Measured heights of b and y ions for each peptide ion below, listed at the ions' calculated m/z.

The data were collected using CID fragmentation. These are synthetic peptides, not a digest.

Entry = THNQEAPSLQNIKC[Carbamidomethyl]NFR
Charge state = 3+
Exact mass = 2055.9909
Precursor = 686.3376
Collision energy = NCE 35
         mz  norm. int.  Annotation
     909.95        1.00     y15(2+)
     724.36        0.30          y5
     852.93        0.20     y14(2+)
     788.90        0.16     y13(2+)
     239.11        0.13          b2
     596.26        0.10          y4
     610.26        0.06          b5
     596.82        0.05      y9(2+)
     481.22        0.04          b4
     540.27        0.04      y8(2+)
     640.33        0.04     y10(2+)
     667.33        0.04     b12(2+)
     837.44        0.04          y6
     941.95        0.04     b16(2+)
     951.48        0.04          y7
     353.16        0.03          b3
     778.35        0.03          b7
    1376.71        0.03         y11
     362.68        0.02      y5(2+)
     436.23        0.02          y3
     978.46        0.02          b9
    1079.54        0.02          y8
     476.25        0.01      y7(2+)
     688.86        0.01     y11(2+)
     865.38        0.01          b8
END

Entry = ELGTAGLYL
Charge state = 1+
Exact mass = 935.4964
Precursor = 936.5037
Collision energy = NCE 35
         mz  norm. int.  Annotation
     805.41        1.00          b8
     642.35        0.67          b7
     694.38        0.21          y7
     536.31        0.10          y5
     408.25        0.07          y3
     472.24        0.07          b5
     529.26        0.07          b6
     295.17        0.05          y2
     465.27        0.05          y4
     637.36        0.05          y6
END

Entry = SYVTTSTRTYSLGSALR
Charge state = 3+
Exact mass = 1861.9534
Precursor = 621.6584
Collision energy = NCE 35
         mz  norm. int.  Annotation
     806.94        1.00     y15(2+)
     757.40        0.95     y14(2+)
     503.29        0.67          y5
     703.41        0.34          y7
     656.35        0.25     y12(2+)
     580.78        0.23     b10(2+)
     680.84        0.23     b12(2+)
     706.88        0.23     y13(2+)
     709.35        0.15     b13(2+)
     251.10        0.14          b2
     446.27        0.13          y4
     499.25        0.10      b9(2+)
     350.17        0.09          b3
     562.31        0.09     y10(2+)
     612.84        0.08     y11(2+)
     866.47        0.08          y8
     752.87        0.06     b14(2+)
     616.38        0.05          y6
     788.39        0.05     b15(2+)
     997.49        0.05          b9
     433.74        0.04      y8(2+)
     451.22        0.04          b4
     844.93        0.04     b16(2+)
     967.52        0.04          y9
     288.20        0.03          y2
     359.24        0.03          y3
     448.73        0.03      b8(2+)
     552.27        0.03          b5
    1160.56        0.03         b10
     252.15        0.02      y5(2+)
     308.69        0.02      y6(2+)
     352.21        0.02      y7(2+)
     639.30        0.02          b6
     740.35        0.02          b7
     896.45        0.02          b8
    1247.59        0.02         b11
     223.64        0.01      y4(2+)
END

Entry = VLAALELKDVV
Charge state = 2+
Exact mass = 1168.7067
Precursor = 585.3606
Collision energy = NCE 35
         mz  norm. int.  Annotation
     526.82        1.00     b10(2+)
     953.57        0.97          b9
    1052.64        0.73         b10
     468.32        0.69          b5
     477.29        0.24      b9(2+)
     535.83        0.21     y10(2+)
     573.36        0.18          y5
     355.23        0.17          b4
     710.44        0.15          b7
     957.56        0.15          y9
     702.40        0.14          y6
     460.28        0.11          y4
     838.54        0.11          b8
     815.49        0.10          y7
     217.15        0.08          y2
     597.36        0.08          b6
     479.28        0.07      y9(2+)
     886.52        0.07          y8
     213.16        0.06          b2
     284.20        0.06          b3
     351.71        0.04      y6(2+)
     332.18        0.03          y3
     419.77        0.01      b8(2+)
END

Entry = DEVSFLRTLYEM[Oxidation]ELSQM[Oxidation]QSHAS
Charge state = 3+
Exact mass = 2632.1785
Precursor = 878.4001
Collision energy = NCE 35
         mz  norm. int.  Annotation
     843.36        1.00     y14(2+)
     815.38        0.32     b13(2+)
     891.36        0.32          y8
    1061.56        0.25          b9
    1145.53        0.21     y19(2+)
     676.27        0.18          y6
    1160.53        0.18     b19(2+)
     915.43        0.16     b15(2+)
     786.82        0.15     y13(2+)
     804.33        0.15          y7
     847.43        0.13          b7
     979.46        0.13     b16(2+)
    1117.01        0.12     b18(2+)
    1052.98        0.11     b17(2+)
    1224.63        0.11         b10
    1004.45        0.10          y9
    1229.06        0.09     b20(2+)
     705.29        0.08     y12(2+)
     971.94        0.08     y16(2+)
    1028.48        0.08     y17(2+)
     677.34        0.07     b11(2+)
    1102.01        0.07     y18(2+)
    1195.06        0.07     y20(2+)
    1353.67        0.07         b11
     640.77        0.06     y11(2+)
     529.24        0.05          y5
     750.86        0.05     b12(2+)
     893.88        0.05     y15(2+)
    1133.49        0.05         y10
     401.18        0.04          y4
     948.48        0.04          b8
     314.15        0.03          y3
     446.18        0.03      y8(2+)
     502.73        0.03      y9(2+)
     612.82        0.03     b10(2+)
     691.33        0.03          b6
    1264.58        0.03     b21(2+)
    1280.52        0.03         y11
    1409.57        0.03         y12
     344.15        0.02          b3
     402.67        0.02      y7(2+)
     531.28        0.02      b9(2+)
     567.25        0.02     y10(2+)
     578.25        0.02          b5
    1500.70        0.02         b12
    1572.63        0.02         y13
    1629.75        0.02         b13
    1742.83        0.02         b14
     424.22        0.01      b7(2+)
     431.18        0.01          b4
    1259.58        0.01     y21(2+)
END

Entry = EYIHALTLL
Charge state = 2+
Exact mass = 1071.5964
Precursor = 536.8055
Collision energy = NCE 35
         mz  norm. int.  Annotation
     471.26        1.00      b8(2+)
     941.51        0.54          b8
     245.19        0.49          y2
     727.38        0.44          b6
     828.43        0.43          b7
     346.23        0.42          y3
     472.28        0.24      y8(2+)
     780.50        0.12          y7
     667.41        0.08          y6
     414.72        0.07      b7(2+)
     293.11        0.06          b2
     406.20        0.06          b3
     614.29        0.04          b5
     459.32        0.03          y4
     543.26        0.03          b4
     530.35        0.01          y5
END

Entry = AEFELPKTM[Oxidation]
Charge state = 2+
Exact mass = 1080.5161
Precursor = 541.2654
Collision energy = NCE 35
         mz  norm. int.  Annotation
     492.25        1.00          y4
     590.28        0.52          b5
     441.23        0.50      y7(2+)
     605.33        0.23          y5
     881.44        0.17          y7
     734.38        0.15          y6
     477.20        0.14          b4
     201.09        0.08          b2
     348.16        0.07          b3
     458.74        0.03      b8(2+)
     303.17        0.02      y5(2+)
     395.20        0.02          y3
     916.48        0.02          b8
     267.10        0.01          y2
     505.75        0.01      y8(2+)
     687.33        0.01          b6
END

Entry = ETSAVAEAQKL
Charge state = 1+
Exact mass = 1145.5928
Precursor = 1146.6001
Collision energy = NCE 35
         mz  norm. int.  Annotation
     659.37        1.00          y6
     887.41        0.87          b9
     759.35        0.73          b8
     459.29        0.63          y4
     588.34        0.51          y5
    1015.51        0.51         b10
     916.51        0.49          y9
     688.31        0.47          b7
     758.44        0.41          y7
    1017.56        0.39         y10
     829.48        0.26          y8
     488.24        0.25          b5
     559.27        0.23          b6
     388.26        0.10          y3
     389.17        0.08          b4
END

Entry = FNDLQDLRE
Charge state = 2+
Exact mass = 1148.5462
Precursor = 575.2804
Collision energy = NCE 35
         mz  norm. int.  Annotation
     660.33        1.00          y5
     888.44        0.79          y7
     532.27        0.70          y4
     417.25        0.54          y3
     377.15        0.47          b3
     773.42        0.41          y6
     501.75        0.38      b8(2+)
     304.16        0.37          y2
     733.32        0.28          b6
     262.12        0.26          b2
     490.23        0.25          b4
     618.29        0.19          b5
     846.40        0.18          b7
    1002.49        0.17          y8
     444.72        0.05      y7(2+)
     387.21        0.02      y6(2+)
     330.67        0.01      y5(2+)
END

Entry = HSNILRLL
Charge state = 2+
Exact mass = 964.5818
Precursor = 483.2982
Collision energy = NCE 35
         mz  norm. int.  Annotation
     741.50        1.00          y6
     828.53        0.92          y7
     225.10        0.54          b2
     417.75        0.46      b7(2+)
     514.37        0.31          y4
     361.21        0.23      b6(2+)
     452.23        0.23          b4
     627.46        0.23          y5
     401.29        0.15          y3
END

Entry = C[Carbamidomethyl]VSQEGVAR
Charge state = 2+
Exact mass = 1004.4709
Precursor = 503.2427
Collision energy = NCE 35
         mz  norm. int.  Annotation
     746.38        1.00          y7
     260.11        0.23          b2
     402.25        0.19          y4
     246.16        0.14          y2
     531.29        0.13          y5
     659.35        0.09          y6
     604.24        0.08          b5
     347.14        0.07          b3
     475.20        0.07          b4
     760.33        0.06          b7
     175.12        0.04          y1
     345.22        0.04          y3
     831.37        0.04          b8
     373.69        0.03      y7(2+)
     330.18        0.02      y6(2+)
     661.26        0.02          b6
     845.45        0.01          y8
END

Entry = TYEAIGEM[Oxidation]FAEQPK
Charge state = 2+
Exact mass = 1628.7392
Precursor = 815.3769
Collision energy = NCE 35
         mz  norm. int.  Annotation
    1052.47        1.00          y9
    1386.59        0.38         b12
    1258.53        0.27         b11
     578.28        0.21          b5
     465.20        0.20          b4
    1165.56        0.20         y10
     501.27        0.16          y4
    1236.59        0.16         y11
     995.45        0.14          y8
    1129.49        0.14         b10
     572.30        0.13          y5
     683.32        0.13     y12(2+)
     866.41        0.13          y7
     372.22        0.12          y3
     719.37        0.12          y6
     244.17        0.09          y2
     911.38        0.07          b8
     265.12        0.06          b2
     394.16        0.06          b3
     764.35        0.06          b7
    1058.45        0.06          b9
     635.30        0.03          b6
    1365.64        0.03         y12
     583.28        0.02     y10(2+)
     618.80        0.02     y11(2+)
END